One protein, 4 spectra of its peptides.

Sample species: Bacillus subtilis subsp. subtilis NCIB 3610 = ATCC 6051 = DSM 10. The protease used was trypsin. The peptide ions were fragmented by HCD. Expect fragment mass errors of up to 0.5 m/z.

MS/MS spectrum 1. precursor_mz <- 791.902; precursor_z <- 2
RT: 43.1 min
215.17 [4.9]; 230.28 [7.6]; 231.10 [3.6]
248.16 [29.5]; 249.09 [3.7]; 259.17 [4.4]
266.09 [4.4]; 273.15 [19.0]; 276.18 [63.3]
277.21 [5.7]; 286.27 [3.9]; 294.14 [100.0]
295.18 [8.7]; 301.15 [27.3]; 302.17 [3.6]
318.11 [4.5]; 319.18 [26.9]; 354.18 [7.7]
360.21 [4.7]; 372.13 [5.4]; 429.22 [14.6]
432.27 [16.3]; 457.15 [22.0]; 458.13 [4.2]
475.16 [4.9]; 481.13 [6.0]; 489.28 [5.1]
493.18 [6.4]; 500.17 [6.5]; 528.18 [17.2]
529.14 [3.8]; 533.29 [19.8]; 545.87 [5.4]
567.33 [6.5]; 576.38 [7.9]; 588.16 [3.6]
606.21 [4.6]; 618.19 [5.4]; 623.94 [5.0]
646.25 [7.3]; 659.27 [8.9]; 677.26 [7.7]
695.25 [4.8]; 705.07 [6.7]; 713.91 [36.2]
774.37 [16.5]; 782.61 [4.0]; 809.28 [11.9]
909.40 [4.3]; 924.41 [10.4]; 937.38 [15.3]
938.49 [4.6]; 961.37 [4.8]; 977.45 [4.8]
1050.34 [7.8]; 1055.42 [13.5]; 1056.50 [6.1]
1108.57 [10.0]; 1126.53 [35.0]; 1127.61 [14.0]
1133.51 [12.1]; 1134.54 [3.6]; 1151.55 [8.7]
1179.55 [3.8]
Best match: GVHYAMDYLTLATK
Match confidence: 99%
Annotation: 248.16: y2, 319.18: y3, 432.27: y4, 533.29: y5, 646.25: y6, 924.41: y8, 1055.42: y9, 1126.53: y10, 713.91: y12++, 294.14: b3, 457.15: b4, 528.18: b5, 659.27: b6, 774.37: b7, 937.38: b8, 1050.34: b9, 1151.55: b10, 301.15: y3-H2O, 1108.57: y10-H2O, 276.18: b3-H2O, 1133.51: b10-H2O, 266.09: a3, 429.22: a4, 500.17: a5, 909.40: a8, 458.13: b4 isotope, 529.14: b5 isotope, 938.49: b8 isotope, 1056.50: y9 isotope, 1127.61: y10 isotope, 1134.54: b10-H2O isotope

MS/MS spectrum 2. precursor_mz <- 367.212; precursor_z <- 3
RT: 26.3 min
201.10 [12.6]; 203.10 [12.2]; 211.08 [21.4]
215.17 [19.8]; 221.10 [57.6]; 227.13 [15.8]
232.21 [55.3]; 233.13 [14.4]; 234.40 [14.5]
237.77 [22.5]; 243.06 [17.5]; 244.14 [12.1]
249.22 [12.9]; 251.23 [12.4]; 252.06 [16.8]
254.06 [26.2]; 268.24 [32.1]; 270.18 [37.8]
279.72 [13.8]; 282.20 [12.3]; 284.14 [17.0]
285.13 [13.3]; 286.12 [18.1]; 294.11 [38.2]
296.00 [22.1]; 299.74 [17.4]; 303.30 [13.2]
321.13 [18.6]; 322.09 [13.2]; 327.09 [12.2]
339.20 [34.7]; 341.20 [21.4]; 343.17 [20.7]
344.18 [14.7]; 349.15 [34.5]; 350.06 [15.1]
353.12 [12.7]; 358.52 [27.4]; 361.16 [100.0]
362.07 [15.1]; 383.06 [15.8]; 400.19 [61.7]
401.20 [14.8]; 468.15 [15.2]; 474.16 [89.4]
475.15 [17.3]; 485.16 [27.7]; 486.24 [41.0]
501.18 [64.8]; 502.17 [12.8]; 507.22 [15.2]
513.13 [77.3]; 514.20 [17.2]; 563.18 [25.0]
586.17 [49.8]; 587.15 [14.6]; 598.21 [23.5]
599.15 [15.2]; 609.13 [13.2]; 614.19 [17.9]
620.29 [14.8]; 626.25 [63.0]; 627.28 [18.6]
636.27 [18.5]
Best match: QRDLLIEGR
Match confidence: 99%
Annotation: 232.21: y2, 361.16: y3, 474.16: y4, 237.77: y4++, 294.11: y5++, 486.24: y8++, 400.19: b3, 513.13: b4, 626.25: b5, 362.07: y3 isotope, 401.20: b3 isotope, 475.15: y4 isotope, 514.20: b4 isotope, 627.28: b5 isotope

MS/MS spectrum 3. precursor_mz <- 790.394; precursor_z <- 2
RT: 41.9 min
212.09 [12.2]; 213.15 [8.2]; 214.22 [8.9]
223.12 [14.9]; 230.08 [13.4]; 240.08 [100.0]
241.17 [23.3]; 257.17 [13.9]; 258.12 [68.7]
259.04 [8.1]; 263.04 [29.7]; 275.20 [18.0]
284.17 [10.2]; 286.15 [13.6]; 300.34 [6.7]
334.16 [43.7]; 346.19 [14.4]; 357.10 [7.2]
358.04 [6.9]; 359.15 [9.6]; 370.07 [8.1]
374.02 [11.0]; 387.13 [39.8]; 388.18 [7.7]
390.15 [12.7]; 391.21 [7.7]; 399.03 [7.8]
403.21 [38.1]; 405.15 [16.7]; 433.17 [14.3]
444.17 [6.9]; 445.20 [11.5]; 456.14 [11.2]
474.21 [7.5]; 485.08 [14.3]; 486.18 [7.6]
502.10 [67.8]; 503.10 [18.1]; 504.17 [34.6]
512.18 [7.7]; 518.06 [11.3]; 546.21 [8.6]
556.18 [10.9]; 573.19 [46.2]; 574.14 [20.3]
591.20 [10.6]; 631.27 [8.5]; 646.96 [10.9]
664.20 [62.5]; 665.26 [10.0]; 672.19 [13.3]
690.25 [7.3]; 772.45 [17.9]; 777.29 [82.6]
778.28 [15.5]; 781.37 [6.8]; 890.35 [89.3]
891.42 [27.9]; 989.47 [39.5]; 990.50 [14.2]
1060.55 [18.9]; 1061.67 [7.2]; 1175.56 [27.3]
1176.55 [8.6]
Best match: EQFDAVILC[Carbamidomethyl]TGAQK
Match confidence: 99%
Annotation: 275.20: y2, 346.19: y3, 403.21: y4, 504.17: y5, 664.20: y6, 777.29: y7, 890.35: y8, 989.47: y9, 1060.55: y10, 1175.56: y11, 258.12: b2, 405.15: b3, 591.20: b5, 690.25: b6, 257.17: y2-H2O, 240.08: b2-H2O, 387.13: b3-H2O, 502.10: b4-H2O, 573.19: b5-H2O, 672.19: b6-H2O, 230.08: a2, 781.37: precursor-H2O++, 665.26: y6 isotope, 778.28: y7 isotope, 891.42: y8 isotope, 990.50: y9 isotope, 1061.67: y10 isotope, 1176.55: y11 isotope

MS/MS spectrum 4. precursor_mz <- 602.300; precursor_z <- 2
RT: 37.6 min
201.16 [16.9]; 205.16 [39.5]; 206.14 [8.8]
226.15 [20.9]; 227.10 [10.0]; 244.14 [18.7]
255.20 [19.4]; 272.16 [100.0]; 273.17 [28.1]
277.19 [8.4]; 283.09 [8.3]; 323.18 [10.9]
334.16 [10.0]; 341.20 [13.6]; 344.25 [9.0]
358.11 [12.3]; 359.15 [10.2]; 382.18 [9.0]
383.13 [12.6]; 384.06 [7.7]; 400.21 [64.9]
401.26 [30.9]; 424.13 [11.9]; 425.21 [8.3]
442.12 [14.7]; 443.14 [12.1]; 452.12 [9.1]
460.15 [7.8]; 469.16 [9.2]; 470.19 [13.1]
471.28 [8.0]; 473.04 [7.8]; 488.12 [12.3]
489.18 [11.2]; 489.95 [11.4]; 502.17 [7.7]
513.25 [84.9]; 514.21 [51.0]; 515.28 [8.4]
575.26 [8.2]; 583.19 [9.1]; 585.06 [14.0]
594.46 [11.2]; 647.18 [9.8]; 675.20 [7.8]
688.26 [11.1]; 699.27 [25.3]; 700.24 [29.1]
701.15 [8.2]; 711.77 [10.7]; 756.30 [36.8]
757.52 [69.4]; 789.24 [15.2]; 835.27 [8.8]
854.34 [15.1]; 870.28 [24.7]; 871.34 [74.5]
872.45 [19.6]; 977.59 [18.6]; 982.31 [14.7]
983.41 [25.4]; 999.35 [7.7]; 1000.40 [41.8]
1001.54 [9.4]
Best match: GFENGWIQPR
Match confidence: 99%
Annotation: 272.16: y2, 400.21: y3, 513.25: y4, 699.27: y5, 756.30: y6, 870.28: y7, 999.35: y8, 205.16: b2, 334.16: b3, 382.18: y3-H2O, 383.13: y3-NH3, 488.12: b5-NH3

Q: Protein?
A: Glutamate synthase [NADPH] small chain (gltB, O34399).

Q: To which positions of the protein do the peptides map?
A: GFENGWIQPR (136-145), EQFDAVILCTGAQK (236-249), QRDLLIEGR (250-258), GVHYAMDYLTLATK (262-275).

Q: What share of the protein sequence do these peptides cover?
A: Coverage by residue: 47 of 493 (10%).